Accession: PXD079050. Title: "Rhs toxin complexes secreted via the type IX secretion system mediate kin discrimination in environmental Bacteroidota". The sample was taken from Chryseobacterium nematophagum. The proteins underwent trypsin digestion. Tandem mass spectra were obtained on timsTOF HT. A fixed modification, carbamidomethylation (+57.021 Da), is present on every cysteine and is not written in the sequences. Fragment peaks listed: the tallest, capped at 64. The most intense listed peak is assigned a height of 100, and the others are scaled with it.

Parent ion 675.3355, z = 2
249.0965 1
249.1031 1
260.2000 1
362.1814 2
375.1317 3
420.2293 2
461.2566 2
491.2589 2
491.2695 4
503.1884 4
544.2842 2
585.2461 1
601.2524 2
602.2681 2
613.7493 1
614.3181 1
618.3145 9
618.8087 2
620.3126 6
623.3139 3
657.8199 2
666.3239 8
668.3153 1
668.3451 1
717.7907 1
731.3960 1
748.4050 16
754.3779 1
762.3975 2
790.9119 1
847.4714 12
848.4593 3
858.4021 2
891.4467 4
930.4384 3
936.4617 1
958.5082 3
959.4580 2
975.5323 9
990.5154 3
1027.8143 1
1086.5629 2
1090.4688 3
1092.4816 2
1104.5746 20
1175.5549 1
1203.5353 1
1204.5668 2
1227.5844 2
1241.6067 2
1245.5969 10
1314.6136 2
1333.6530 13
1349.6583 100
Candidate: NMEQVKEACIK
Estimated confidence: near certain
Alternatives: none in contention
Molecular formula: C55H96N16O19S2
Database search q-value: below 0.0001
Protein: DUF47 domain-containing protein (D1631_14760, A0A3M7LBC6)
Species: Chryseobacterium nematophagum
Peak identities:
249.0965 1 ?
249.1031 1 ?
260.2000 1 y2
362.1814 2 ?
375.1317 3 b3
420.2293 2 y3
461.2566 2 ?
491.2589 2 ?
491.2695 4 y4
503.1884 4 b4
544.2842 2 y9-NH3²⁺
585.2461 1 ?
601.2524 2 ?
602.2681 2 b5
613.7493 1 ?
614.3181 1 ?
618.3145 9 y10²⁺
618.8087 2 ?
620.3126 6 y5
623.3139 3 ?
657.8199 2 ?
666.3239 8 precursor-H2O²⁺
668.3153 1 ?
668.3451 1 ?
717.7907 1 ?
731.3960 1 ?
748.4050 16 y6
754.3779 1 ?
762.3975 2 ?
790.9119 1 ?
847.4714 12 y7
848.4593 3 ?
858.4021 2 ?
891.4467 4 ?
930.4384 3 b8
936.4617 1 ?
958.5082 3 y8-NH3
959.4580 2 ?
975.5323 9 y8
990.5154 3 ?
1027.8143 1 ?
1086.5629 2 y9-H2O
1090.4688 3 b9
1092.4816 2 ?
1104.5746 20 y9
1175.5549 1 a10
1203.5353 1 b10
1204.5668 2 ?
1227.5844 2 ?
1241.6067 2 ?
1245.5969 10 ?
1314.6136 2 ?
1333.6530 13 ?
1349.6583 100 precursor